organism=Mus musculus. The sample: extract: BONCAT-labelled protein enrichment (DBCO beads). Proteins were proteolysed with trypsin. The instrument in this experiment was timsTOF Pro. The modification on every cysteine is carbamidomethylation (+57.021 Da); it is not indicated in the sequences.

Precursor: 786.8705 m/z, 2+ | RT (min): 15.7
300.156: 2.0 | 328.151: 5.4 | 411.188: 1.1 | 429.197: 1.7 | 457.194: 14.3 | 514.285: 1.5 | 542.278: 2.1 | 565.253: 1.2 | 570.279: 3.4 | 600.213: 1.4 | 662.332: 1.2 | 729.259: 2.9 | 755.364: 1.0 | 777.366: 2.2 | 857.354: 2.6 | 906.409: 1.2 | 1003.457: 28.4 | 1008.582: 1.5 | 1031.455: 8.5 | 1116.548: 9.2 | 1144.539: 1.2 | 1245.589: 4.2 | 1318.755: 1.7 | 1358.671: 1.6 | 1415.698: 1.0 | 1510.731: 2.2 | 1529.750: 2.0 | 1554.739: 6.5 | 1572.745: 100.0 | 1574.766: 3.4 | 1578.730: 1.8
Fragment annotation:
662.33  y5
777.37  y6 +D
906.41  y7 +E
1003.46  y8 +P
1116.55  y9 +L
1245.59  y10 +E
1358.67  y11 +L
1415.70  y12 +G
328.15  b3 +[Formyl]-EGL
457.19  b4 +E
570.28  b5 +L
300.16  a3
429.20  a4
600.21  PEDEE internal
729.26  PEDEEE internal
Top hit: [Formyl]-EGLELPEDEEEKK, 90%
Chemical formula: C66H105N15O29
Calculated monoisotopic mass: 1571.7203 Da
Precursor mass error: +3.9 ppm
Share of listed intensity explained: 37%
Backbone bonds with an ion: 8 of 12
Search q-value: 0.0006
Neutral mass: 1571.726 Da